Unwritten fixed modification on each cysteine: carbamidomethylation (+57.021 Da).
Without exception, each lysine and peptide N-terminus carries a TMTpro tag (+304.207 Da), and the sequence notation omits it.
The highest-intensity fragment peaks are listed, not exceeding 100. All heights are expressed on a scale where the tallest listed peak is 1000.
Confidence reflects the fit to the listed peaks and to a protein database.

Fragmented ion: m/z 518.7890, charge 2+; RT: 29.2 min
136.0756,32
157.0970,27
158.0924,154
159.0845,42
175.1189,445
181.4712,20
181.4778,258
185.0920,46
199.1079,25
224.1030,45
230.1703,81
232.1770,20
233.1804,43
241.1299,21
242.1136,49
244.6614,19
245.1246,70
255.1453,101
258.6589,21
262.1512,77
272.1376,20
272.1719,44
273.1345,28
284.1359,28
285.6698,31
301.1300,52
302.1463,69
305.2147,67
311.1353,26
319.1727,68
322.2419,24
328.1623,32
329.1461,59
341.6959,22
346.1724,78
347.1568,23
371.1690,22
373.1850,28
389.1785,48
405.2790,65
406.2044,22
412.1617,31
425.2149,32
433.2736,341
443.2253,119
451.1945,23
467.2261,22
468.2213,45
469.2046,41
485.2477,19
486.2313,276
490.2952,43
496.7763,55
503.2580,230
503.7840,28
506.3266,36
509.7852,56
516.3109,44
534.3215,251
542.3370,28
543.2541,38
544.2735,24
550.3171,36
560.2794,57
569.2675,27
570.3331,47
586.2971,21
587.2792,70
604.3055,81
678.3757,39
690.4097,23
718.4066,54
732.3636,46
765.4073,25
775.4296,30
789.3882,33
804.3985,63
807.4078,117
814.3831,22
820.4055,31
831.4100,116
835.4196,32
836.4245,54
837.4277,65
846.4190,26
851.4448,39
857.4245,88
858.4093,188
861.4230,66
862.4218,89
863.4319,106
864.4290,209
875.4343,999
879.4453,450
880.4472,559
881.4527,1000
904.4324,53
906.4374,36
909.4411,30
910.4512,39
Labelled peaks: 175.1189 is y1 +R, 262.1512 is y2 +S, 319.1727 is y3 +G, 406.2044 is y4 +S, 503.2580 is y5 +P, 604.3055 is y6 +T, 433.2736 is b1 +Q, 534.3215 is b2 +T, 718.4066 is b4 +PS, 775.4296 is b5 +G, 158.0924 is y1-NH3, 245.1246 is y2-NH3, 302.1463 is y3-NH3, 389.1785 is y4-NH3, 485.2477 is y5-H2O, 486.2313 is y5-NH3, 586.2971 is y6-H2O, 587.2792 is y6-NH3, 516.3109 is b2-H2O, 405.2790 is a1, 506.3266 is a2, 690.4097 is a4, 509.7852 is precursor-H2O++, 224.1030 is internal PSG-H2O, 242.1136 is internal PSG, 329.1461 is internal PSGS, 305.2147 is whole tag
Proposed sequence: QTPSGSR
Estimated probability: 99%
Modified residues: only the fixed ones
Calculated monoisotopic mass: 1035.5634 Da
Precursor mass error: +0.1 ppm
Share of listed intensity explained: 30%
Cleavages seen: 6 of 6
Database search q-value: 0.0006

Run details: Species in the dataset: Homo sapiens and Mus musculus. The sample: run type: fraction series; material: hippocampus; tmt channels: wild type and Crbn knockout mice (4 each); fraction: 14. Protease used: trypsin. Instrument and fragmentation method: Orbitrap Eclipse, HCD.